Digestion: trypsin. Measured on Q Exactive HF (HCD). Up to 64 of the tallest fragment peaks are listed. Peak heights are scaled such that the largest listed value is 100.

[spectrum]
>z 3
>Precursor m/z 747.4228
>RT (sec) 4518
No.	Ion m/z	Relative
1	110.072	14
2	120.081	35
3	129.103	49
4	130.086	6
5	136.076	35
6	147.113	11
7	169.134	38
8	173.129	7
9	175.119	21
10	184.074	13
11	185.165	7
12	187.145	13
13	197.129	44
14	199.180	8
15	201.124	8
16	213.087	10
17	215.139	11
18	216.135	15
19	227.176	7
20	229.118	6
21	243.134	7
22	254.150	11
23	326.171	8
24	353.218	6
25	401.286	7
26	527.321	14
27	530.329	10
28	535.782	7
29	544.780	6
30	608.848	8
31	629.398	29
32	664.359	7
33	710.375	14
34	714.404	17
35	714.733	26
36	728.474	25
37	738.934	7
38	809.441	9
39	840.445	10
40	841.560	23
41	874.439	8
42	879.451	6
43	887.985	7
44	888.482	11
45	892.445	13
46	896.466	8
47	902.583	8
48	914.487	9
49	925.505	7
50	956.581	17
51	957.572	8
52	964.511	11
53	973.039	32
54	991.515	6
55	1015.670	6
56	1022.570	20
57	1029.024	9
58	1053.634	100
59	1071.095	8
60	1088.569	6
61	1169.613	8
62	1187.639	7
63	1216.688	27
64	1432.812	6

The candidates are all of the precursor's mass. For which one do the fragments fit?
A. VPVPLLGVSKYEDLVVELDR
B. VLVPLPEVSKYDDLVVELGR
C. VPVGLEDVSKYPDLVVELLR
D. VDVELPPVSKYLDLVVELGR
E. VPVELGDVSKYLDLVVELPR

(C)

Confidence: 99%
Peak assignments: 175.119 [y1] | 401.286 [y3] | 530.329 [y4] | 629.398 [y5] | 728.474 [y6] | 841.560 [y7] | 956.581 [y8] | 1053.634 [y9] | 527.321 [y9++] | 1216.688 [y10] | 608.848 [y10++] | 887.985 [y15++] | 973.039 [y17++] | 1022.570 [y18++] | 1071.095 [y19++] | 714.404 [y19+++] | 197.129 [b2] | 353.218 [b4] | 710.375 [b7] | 809.441 [b8] | 896.466 [b9] | 1187.639 [b11] | 964.511 [y17-NH3++] | 1169.613 [b11-H2O] | 169.134 [a2] | 199.180 [LL-CO internal] | 201.124 [DL-CO internal] | 213.087 [PD internal] | 215.139 [LE-CO internal] | 216.135 [SK internal] | 227.176 [LL internal] | 229.118 [DL internal] | 243.134 [LE internal] | 254.150 [PVG internal] | 326.171 [PDL internal] | 136.076 [Imm-Y] | 714.733 [y19+++ 13C] | 888.482 [y15++ 13C]